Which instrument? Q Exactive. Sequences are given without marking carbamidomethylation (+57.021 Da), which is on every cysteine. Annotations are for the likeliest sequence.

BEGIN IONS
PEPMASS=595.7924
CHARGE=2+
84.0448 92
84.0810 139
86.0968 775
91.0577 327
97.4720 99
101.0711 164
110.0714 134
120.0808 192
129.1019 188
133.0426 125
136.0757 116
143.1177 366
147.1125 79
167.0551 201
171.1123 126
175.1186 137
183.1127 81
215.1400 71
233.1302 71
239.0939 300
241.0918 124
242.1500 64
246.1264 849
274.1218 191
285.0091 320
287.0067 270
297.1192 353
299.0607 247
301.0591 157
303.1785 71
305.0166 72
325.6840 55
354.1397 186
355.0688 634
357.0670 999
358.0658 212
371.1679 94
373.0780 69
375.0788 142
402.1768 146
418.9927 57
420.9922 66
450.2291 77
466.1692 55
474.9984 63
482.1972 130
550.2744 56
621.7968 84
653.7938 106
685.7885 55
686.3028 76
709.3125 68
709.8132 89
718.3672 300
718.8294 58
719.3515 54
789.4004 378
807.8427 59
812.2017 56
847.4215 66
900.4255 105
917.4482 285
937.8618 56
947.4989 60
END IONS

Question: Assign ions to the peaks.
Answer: 175.1186 y1+ +R; 303.1785 y3+ +GA; 718.3672 y7+; 789.4004 y8+ +A; 917.4482 y9+ +Q; 274.1218 b2+ +CL; 402.1768 b3+ +Q; 900.4255 y9-NH3+; 133.0426 a1+; 246.1264 a2+; 242.1500 int. LGA; 84.0448 immonium Q-NH3; 86.0968 immonium L/I; 101.0711 immonium Q

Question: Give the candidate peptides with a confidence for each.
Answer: CLQAGMNLGAR
P(correct): 99%
Competing matches: none

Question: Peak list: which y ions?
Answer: y1, y3, y7, y8 and y9.

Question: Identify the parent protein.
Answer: Mineralocorticoid receptor (NR3C2, P08235), residues 663 to 673.